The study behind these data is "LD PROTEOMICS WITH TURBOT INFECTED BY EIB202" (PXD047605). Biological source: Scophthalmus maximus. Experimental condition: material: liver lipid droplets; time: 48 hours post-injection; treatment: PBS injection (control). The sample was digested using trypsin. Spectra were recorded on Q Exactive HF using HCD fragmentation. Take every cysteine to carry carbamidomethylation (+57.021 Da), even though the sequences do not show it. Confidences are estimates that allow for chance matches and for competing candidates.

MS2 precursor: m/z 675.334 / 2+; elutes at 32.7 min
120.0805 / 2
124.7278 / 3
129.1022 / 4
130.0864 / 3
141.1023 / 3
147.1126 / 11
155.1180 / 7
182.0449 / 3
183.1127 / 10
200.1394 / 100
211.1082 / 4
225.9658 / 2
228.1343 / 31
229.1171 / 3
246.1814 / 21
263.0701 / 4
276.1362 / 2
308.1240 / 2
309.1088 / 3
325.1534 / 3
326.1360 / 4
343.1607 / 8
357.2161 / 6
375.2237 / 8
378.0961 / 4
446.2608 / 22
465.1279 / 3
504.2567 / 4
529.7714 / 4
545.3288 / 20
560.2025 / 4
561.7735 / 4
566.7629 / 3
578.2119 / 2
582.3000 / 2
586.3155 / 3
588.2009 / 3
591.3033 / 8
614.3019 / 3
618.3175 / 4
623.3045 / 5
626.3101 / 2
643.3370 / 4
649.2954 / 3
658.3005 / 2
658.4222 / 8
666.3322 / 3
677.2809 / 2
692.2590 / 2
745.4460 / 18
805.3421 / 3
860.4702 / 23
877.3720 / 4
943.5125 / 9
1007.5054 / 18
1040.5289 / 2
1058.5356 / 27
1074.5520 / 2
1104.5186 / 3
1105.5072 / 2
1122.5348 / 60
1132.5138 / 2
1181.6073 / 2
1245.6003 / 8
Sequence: NLDM[+15.9949]DSIVAEVK
Match confidence: 0.99
Mods: oxidation on M4
Bonds covered: 11 of 11
Measured neutral mass: 1348.653 Da
Residues whose order the peaks leave open: none
Peaks accounted for:
- y1-H2O, 129.10
- y1-NH3, 130.09
- y1, 147.11
- a2, 200.14
- b2-NH3, 211.11
- b2, 228.13
- int LD, 229.12
- y2, 246.18
- int DM[+15.9949], 263.07
- b3-H2O, 325.15
- b3-NH3, 326.14
- b3, 343.16
- y3-H2O, 357.22
- y3, 375.22
- int DM[+15.9949]D, 378.10
- y4, 446.26
- int DM[+15.9949]DS, 465.13
- y9++, 504.26
- y10-CH4SO++, 529.77
- y5, 545.33
- y10++, 561.77
- y11-CH4SO++, 586.32
- b5-NH3, 588.20
- y11++, 618.32
- prec-CH4SO++, 643.34
- prec-H2O++, 666.33
- b6, 692.26
- y7, 745.45
- b7, 805.34
- y8, 860.47
- y9-CH4SO, 943.51
- y9, 1007.51
- y10-CH4SO, 1058.54
- y10-H2O, 1104.52
- y10-NH3, 1105.51
- y10, 1122.53